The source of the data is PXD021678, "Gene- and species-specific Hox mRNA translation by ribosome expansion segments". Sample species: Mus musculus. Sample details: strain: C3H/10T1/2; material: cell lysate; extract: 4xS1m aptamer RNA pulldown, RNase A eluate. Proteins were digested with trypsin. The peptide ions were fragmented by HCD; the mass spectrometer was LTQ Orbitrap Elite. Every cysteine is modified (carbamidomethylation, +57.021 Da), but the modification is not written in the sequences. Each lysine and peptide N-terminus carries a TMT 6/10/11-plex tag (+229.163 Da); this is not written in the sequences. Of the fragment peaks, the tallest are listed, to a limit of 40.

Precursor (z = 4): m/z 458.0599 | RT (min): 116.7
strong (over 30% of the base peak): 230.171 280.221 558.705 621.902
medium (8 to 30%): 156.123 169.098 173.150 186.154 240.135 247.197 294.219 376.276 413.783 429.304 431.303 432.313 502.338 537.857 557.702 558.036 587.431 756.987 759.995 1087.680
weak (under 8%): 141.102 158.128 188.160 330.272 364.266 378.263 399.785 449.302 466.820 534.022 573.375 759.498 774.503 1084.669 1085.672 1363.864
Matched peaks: 376.28 is y1 +K, 431.30 is y4²⁺ +GAK, 466.82 is y5²⁺ +A, 502.34 is y6²⁺ +A, 537.86 is y7²⁺ +A, 573.38 is y8²⁺ +A, 621.90 is y9²⁺ +P, 587.43 is b1 +K, 294.22 is b1²⁺, 378.26 is b3²⁺ +PA, 413.78 is b4²⁺ +A, 449.30 is b5²⁺ +A, 240.14 is int PAA, 230.17 is cleaved tag
Rank 1: KPAAAAGAKK (99%)
Mods: only the fixed ones
Precursor error: +1.9 ppm
Explained intensity: 43%
Order taken from the database: G7-K9